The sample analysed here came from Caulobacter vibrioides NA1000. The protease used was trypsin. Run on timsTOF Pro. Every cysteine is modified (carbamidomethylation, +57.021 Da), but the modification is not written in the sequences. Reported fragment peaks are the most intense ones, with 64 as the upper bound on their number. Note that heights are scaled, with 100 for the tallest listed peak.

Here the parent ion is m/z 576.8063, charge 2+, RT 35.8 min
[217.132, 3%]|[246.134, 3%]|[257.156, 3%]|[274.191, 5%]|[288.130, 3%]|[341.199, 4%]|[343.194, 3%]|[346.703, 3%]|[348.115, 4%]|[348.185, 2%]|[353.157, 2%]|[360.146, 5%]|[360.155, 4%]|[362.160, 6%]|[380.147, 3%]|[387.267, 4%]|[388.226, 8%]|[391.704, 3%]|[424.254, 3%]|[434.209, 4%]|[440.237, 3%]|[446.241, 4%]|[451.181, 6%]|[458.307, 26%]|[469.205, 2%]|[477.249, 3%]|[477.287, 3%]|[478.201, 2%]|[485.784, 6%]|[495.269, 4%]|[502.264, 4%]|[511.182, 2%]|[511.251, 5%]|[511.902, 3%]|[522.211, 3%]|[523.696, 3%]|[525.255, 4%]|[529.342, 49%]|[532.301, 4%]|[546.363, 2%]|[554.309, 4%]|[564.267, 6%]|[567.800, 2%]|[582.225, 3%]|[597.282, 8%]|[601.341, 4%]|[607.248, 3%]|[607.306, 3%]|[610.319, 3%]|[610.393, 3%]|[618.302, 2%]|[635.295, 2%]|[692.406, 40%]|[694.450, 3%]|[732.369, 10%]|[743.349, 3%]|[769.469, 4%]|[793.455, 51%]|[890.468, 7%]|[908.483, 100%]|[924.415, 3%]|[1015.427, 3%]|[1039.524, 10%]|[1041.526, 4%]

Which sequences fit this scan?
LMDTYAALVR [very strong]

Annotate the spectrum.
mz,ion
257.156,y2-NH3
274.191,y2
346.703,y6²⁺
360.155,b3
380.147,int(DTY)
387.267,y3
388.226,y7-H2O²⁺
446.241,y8-NH3²⁺
451.181,int(DTYA)
458.307,y4
511.182,int(MDTY)
511.251,y9-H2O²⁺
529.342,y5
567.800,prec-H2O²⁺
692.406,y6
793.455,y7
890.468,y8-H2O
908.483,y8
1039.524,y9